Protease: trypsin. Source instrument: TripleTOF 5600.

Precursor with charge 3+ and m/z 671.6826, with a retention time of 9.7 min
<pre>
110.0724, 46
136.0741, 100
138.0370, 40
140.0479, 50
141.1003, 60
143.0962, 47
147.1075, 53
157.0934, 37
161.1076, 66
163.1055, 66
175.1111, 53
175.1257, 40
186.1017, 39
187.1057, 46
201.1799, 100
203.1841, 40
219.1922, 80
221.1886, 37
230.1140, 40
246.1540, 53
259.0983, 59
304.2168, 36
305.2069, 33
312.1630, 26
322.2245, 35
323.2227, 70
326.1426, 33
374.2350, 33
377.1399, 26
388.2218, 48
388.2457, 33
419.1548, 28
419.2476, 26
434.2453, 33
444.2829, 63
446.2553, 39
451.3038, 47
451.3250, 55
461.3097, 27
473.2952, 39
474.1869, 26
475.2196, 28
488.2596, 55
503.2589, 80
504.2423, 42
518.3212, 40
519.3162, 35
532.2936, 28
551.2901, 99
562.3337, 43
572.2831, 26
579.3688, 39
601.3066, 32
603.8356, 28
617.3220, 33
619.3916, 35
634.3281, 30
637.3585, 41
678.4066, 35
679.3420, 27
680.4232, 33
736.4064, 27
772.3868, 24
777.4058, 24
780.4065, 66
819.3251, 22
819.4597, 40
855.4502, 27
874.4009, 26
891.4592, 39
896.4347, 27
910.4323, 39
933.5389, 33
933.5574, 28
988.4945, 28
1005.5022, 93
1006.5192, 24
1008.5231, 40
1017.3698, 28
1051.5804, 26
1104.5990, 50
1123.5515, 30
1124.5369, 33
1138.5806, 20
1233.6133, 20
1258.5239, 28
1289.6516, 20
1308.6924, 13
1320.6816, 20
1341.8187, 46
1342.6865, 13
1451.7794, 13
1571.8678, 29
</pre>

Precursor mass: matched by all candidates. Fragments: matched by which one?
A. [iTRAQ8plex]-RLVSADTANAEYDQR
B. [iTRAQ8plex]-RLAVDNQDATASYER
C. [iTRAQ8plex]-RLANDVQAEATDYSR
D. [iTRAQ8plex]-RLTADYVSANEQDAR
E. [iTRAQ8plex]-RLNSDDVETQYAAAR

E - [iTRAQ8plex]-RLNSDDVETQYAAAR.

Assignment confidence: confident
Peaks accounted for: 136.07 is imm(Y); 246.15 is y2; 388.25 is b4++; 461.31 is b1; 503.26 is b6++; 551.29 is y5; 617.32 is b8++; 679.34 is y6; 780.41 is y7; 988.49 is b6-NH3; 1008.52 is y9; 1104.60 is b7; 1123.55 is y10; 1233.61 is b8